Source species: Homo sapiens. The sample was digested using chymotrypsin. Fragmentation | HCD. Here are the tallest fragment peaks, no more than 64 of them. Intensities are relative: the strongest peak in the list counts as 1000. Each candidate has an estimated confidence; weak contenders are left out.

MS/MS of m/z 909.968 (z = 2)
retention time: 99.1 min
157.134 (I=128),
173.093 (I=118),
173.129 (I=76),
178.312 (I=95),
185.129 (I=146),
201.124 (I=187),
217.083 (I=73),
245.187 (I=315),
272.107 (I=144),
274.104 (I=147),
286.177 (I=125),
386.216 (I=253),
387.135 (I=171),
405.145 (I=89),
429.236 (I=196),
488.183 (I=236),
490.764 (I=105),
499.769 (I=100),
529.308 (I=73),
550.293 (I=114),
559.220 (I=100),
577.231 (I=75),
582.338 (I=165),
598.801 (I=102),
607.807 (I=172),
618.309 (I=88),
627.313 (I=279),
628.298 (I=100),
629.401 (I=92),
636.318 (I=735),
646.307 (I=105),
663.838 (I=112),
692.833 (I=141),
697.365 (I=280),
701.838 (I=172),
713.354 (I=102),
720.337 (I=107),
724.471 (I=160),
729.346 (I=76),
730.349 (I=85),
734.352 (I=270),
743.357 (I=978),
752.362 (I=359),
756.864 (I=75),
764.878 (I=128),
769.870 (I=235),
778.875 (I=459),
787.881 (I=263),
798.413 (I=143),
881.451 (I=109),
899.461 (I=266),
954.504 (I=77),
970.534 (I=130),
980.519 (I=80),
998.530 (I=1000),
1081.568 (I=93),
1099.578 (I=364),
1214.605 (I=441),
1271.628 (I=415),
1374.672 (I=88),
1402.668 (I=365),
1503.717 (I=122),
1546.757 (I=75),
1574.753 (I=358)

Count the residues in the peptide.
Number of residues: 17.

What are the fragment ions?
245.187 → y2
386.216 → b3
582.338 → b5
697.365 → b6
798.413 → b7
899.461 → b8
998.530 → b9
499.769 → b9++
1099.578 → b10
550.293 → b10++
1214.605 → b11
607.807 → b11++
1271.628 → b12
636.318 → b12++
1402.668 → b13
701.838 → b13++
1503.717 → b14
752.362 → b14++
1574.753 → b15
787.881 → b15++
881.451 → b8-H2O
980.519 → b9-H2O
490.764 → b9-H2O++
1081.568 → b10-H2O
598.801 → b11-H2O++
627.313 → b12-H2O++
692.833 → b13-H2O++
743.357 → b14-H2O++
778.875 → b15-H2O++
970.534 → a9
1374.672 → a13
1546.757 → a15
157.134 → int(AI-CO)
173.093 → int(TA)
173.129 → int(TV-CO)
185.129 → int(AI)
201.124 → int(TV)
217.083 → int(DT)
274.104 → int(TDG)
286.177 → int(TAI)
405.145 → int(TDGM)

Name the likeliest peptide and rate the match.
1. TQRPVDTTVTDGMTAIL [99%]